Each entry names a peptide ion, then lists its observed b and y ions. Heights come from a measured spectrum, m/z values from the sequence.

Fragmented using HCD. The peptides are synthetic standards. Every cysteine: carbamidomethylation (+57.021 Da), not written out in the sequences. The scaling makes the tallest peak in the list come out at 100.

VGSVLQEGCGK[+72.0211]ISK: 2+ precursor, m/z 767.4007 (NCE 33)
147.11 20 y1
157.10 24 b2
234.14 62 y2
244.13 100 b3
343.20 27 b4
347.23 32 y3
456.28 12 b5
547.34 12 y4
584.34 4 b6
604.37 33 y5
821.42 29 y7

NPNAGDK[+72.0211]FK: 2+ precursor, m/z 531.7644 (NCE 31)
147.11 63 y1
212.10 66 b2
294.18 48 y2
305.17 1 y4 2+
326.15 14 b3
333.68 3 y5 2+
397.18 9 b4
426.22 3 y7 2+
454.20 2 b5
474.74 81 y8 2+
494.30 50 y3
569.23 3 b6
609.32 22 y4
666.35 100 y5
737.38 86 y6
769.35 4 b7
851.43 49 y7
916.42 1 b8
948.48 1 y8

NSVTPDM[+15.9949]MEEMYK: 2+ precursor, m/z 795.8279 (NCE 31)
147.11 26 y1
202.08 100 b2
301.15 92 b3
310.18 16 y2
402.20 45 b4
546.71 2 y8 2+
570.26 33 y4
595.23 72 y9 2+
645.76 14 y10 2+
699.30 1 y5
738.81 3 y12 2+
830.34 13 y6
977.38 15 y7
1092.40 16 y8
1189.46 88 y9
1290.51 33 y10
1389.57 4 y11

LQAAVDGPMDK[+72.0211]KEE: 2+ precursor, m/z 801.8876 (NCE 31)
148.06 2 y1
242.15 100 b2
277.10 3 y2
313.19 60 b3
384.22 22 b4
405.20 20 y3
483.29 6 b5
503.23 2 y8 2+
605.31 25 y4
610.28 1 y10 2+
663.84 5 b12 2+
720.34 16 y5
851.38 3 y6
883.43 1 b9
948.43 14 y7
998.46 1 b10
1005.46 45 y8
1120.48 28 y9
1198.58 1 b11
1219.55 12 y10
1290.59 10 y11
1326.67 1 b12
1361.63 23 y12
1455.71 1 b13